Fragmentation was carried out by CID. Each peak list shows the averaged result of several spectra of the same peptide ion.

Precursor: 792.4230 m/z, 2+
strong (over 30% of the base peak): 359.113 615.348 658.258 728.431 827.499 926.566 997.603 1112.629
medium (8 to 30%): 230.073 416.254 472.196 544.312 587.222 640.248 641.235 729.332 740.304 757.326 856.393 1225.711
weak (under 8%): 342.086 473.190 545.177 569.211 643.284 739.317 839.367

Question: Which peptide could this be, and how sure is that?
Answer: NDELDAVVLAQQLR [0.99]

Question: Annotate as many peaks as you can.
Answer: y3 at 416.25 | y4 at 544.31 | y5 at 615.35 | y6 at 728.43 | y7 at 827.50 | y8 at 926.57 | y9 at 997.60 | y10 at 1112.63 | y11 at 1225.71 | b2 at 230.07 | b3 at 359.11 | b4 at 472.20 | b5 at 587.22 | b6 at 658.26 | b7 at 757.33 | b8 at 856.39 | b3-NH3 at 342.09 | b5-H2O at 569.21 | b6-H2O at 640.25 | b6-NH3 at 641.24 | b7-H2O at 739.32 | b7-NH3 at 740.30 | b8-NH3 at 839.37 | a7 at 729.33

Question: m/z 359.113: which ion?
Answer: m/z 359.113 is b3: the first 3 residues (NDE), charge 1+.

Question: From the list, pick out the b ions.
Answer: b2, b3, b4, b5, b6, b7 and b8.

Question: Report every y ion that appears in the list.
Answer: y3, y4, y5, y6, y7, y8, y9, y10 and y11.